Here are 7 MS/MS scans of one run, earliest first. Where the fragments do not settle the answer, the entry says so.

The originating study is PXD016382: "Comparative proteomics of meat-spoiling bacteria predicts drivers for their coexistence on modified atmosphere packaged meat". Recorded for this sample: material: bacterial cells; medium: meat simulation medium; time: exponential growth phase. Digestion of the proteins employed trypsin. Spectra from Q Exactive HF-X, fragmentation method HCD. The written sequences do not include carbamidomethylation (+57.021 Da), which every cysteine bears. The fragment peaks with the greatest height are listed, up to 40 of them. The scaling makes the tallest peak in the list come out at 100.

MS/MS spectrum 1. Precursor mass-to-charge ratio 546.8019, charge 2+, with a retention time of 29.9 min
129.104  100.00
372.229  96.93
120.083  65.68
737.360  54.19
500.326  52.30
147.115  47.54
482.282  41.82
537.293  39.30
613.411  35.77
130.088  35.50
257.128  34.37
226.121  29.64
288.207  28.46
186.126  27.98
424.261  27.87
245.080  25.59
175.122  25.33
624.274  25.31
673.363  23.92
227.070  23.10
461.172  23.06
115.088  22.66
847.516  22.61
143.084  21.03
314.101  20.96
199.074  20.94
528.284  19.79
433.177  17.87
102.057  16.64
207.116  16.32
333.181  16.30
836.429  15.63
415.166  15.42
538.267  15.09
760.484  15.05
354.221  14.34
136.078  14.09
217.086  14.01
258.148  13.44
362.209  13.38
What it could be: {"EDSFIKPQK picked at isotope +1": "99%"}
Mods: none
Identified fragments: y_1-H2O = 129.104, y_3 = 372.229, immonium F = 120.083, y_4 = 500.326, y_1 = 147.115, precursor-H2O²⁺ = 537.293, y_5 = 613.411, y_1-NH3 = 130.088, int PQ = 226.121, y_7²⁺ = 424.261, b_2 = 245.080, b_2-H2O = 227.070, b_4-H2O = 461.172, y_7 = 847.516, b_3-H2O = 314.101, a_1 = 102.057, y_6 = 760.484, y_3-H2O = 354.221, a_2 = 217.086, y_2-NH3 = 258.148

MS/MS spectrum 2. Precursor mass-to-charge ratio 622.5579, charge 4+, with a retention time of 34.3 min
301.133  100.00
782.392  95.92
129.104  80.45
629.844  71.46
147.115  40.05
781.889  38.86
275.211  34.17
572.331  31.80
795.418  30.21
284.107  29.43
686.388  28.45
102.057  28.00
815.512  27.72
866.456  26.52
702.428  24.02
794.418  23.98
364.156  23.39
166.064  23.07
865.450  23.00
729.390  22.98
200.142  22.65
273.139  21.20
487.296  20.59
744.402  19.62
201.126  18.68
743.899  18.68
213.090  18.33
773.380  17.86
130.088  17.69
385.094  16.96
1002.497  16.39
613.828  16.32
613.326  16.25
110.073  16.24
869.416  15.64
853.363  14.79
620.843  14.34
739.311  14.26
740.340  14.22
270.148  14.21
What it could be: {"EM[+15.9949]EHLTNEDIDGDGVISKPDKK picked at isotope +1": "90%"}
Mods: oxidation on M2
Identified fragments: y_1-H2O = 129.104, y_12²⁺ = 629.844, y_1 = 147.115, y_2 = 275.211, y_11²⁺ = 572.331, y_13²⁺ = 686.388, a_1 = 102.057, y_7 = 815.512, y_6 = 702.428, y_16²⁺ = 865.450, y_4 = 487.296, y_14²⁺+i = 744.402, y_14²⁺ = 743.899, b_2-CH4SO = 213.090, y_1-NH3 = 130.088, immonium H = 110.073, b_7-H2O = 853.363, y_12-H2O²⁺ = 620.843

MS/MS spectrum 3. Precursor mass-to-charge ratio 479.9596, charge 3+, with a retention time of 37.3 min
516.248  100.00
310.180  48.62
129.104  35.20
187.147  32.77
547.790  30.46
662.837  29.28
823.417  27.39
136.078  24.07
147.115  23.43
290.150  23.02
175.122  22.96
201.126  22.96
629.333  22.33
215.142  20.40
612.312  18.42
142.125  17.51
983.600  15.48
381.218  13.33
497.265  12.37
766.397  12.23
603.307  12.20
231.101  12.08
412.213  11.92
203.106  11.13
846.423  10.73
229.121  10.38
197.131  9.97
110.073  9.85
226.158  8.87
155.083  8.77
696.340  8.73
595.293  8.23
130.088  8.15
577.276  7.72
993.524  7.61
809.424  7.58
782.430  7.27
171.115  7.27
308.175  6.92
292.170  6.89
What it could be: {"VEPKPIQAGVGLTK picked at isotope +1": "45%", "ITIEHNKVVKEK": "5%", "another sequence or form": "50%"}
Identified fragments under the best match: y_1 = 147.115, a_2 = 201.126, y_10 = 983.600, b_2 = 229.121, y_1-NH3 = 130.088

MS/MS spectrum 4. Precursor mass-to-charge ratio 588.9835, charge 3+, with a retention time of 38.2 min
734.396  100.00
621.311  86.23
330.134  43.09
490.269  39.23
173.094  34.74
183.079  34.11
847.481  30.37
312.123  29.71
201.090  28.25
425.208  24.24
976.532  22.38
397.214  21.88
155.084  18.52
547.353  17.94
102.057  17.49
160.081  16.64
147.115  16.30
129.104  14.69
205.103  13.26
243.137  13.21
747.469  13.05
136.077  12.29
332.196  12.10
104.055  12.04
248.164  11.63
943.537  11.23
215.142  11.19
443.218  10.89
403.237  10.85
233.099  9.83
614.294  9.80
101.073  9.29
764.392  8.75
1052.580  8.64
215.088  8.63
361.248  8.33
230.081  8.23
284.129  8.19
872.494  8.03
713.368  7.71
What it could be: {"KN[+0.9840]GQNAVYTIDIDGKK": "25%", "AEEFKENISEINLTK": "20%", "another sequence or form": "55%"}
Identified fragments under the best match: y_1 = 147.115, immonium Y = 136.077, b_6 = 614.294, y_9 = 1052.580, b_3-NH3 = 284.129, b_7 = 713.368

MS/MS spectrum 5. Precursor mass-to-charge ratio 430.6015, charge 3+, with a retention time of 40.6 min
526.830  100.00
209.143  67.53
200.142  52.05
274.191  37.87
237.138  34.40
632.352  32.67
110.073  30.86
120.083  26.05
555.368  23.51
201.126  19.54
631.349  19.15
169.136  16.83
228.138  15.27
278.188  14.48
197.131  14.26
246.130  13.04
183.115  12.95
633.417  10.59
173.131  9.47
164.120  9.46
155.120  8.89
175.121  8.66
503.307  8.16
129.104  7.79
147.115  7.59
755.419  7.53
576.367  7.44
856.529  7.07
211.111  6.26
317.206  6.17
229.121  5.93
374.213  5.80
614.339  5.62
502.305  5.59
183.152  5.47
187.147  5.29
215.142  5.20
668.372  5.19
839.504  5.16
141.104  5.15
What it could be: {"HVPVMAIIRPR picked at isotope +1": "75%", "another sequence or form": "25%"}
Identified fragments: y_9²⁺ = 526.830, a_2 = 209.143, b_2 = 237.138, immonium H = 110.073, y_1 = 175.121, y_10²⁺ = 576.367, y_7 = 856.529, y_7-NH3 = 839.504

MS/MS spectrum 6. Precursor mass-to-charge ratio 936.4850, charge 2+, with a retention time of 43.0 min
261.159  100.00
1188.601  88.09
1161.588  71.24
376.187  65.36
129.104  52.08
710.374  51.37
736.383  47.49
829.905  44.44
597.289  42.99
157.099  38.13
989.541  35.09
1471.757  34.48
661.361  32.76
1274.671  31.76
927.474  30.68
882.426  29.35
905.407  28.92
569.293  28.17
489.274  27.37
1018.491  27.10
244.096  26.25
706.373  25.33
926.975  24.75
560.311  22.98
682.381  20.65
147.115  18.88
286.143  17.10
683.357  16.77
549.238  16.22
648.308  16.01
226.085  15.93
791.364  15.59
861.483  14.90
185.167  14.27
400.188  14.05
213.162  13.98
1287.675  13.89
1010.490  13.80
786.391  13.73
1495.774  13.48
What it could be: {"GVENPSVGLLNNGTEENK picked at isotope +1": "90%"}
Mods: none
Identified fragments: y_2 = 261.159, y_11 = 1188.601, a_2 = 129.104, y_14²⁺ = 736.383, b_2 = 157.099, y_14 = 1471.757, precursor-H2O²⁺+i = 927.474, y_8 = 905.407, y_9 = 1018.491, precursor-H2O²⁺ = 926.975, y_1 = 147.115, b_3 = 286.143, y_7 = 791.364, b_4 = 400.188, y_12 = 1287.675

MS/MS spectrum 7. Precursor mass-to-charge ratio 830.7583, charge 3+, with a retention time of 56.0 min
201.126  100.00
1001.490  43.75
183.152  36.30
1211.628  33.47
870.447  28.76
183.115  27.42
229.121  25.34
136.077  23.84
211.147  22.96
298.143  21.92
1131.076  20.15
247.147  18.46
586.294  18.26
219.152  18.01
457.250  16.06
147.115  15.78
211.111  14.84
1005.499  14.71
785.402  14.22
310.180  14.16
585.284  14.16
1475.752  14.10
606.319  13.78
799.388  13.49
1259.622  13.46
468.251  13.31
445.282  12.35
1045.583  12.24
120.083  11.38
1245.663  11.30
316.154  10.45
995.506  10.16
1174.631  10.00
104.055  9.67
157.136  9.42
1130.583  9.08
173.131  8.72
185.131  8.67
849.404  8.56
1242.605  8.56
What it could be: {"EVSLGYQHVYTPIMANVEFYK picked at isotope +2": "99%"}
Mods: none
Identified fragments: a_2 = 201.126, y_8 = 1001.490, int PI-CO = 183.152, y_10 = 1211.628, y_7 = 870.447, b_2 = 229.121, immonium Y = 136.077, int PI = 211.147, b_3-H2O = 298.143, y_19²⁺+i = 1131.076, y_4 = 586.294, y_3 = 457.250, y_1 = 147.115, b_2-H2O = 211.111, y_2 = 310.180, y_12 = 1475.752, y_10²⁺ = 606.319, b_11-H2O = 1259.622, b_5-H2O = 468.251, immonium F = 120.083, b_3 = 316.154, b_9-H2O = 995.506, immonium M = 104.055, y_19²⁺ = 1130.583